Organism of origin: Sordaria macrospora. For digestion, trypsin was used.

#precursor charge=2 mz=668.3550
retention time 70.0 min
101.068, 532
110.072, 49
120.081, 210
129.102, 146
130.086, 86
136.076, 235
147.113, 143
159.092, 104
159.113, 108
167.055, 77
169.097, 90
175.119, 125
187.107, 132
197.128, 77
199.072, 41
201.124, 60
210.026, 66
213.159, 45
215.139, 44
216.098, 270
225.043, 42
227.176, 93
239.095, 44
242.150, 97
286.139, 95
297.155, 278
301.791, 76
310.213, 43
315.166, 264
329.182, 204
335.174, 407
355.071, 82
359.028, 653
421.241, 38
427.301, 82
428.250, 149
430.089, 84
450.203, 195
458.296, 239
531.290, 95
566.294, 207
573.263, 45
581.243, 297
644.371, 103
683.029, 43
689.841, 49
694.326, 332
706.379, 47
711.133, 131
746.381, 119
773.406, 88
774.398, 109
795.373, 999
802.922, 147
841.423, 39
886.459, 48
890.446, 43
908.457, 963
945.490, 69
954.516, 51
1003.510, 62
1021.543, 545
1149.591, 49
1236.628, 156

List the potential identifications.
VSQLLTLMDGMK, probability 99%

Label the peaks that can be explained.
| m/z | ion |
|---|---|
| 129.102 | y(1)-H2O |
| 130.086 | y(1)-NH3 |
| 147.113 | y(1) |
| 159.113 | a(2) |
| 169.097 | b(2)-H2O |
| 187.107 | b(2) |
| 197.128 | int LT-H2O |
| 215.139 | int LT |
| 216.098 | int SQ |
| 227.176 | int LL |
| 242.150 | int QL |
| 297.155 | b(3)-H2O |
| 315.166 | b(3) |
| 329.182 | int SQL |
| 335.174 | y(3) |
| 428.250 | b(4) |
| 450.203 | y(4) |
| 566.294 | y(10)-H2O^2+ |
| 581.243 | y(5) |
| 694.326 | y(6) |
| 795.373 | y(7) |
| 890.446 | y(8)-H2O |
| 908.457 | y(8) |
| 1021.543 | y(9) |
| 1149.591 | y(10) |
| 1236.628 | y(11) |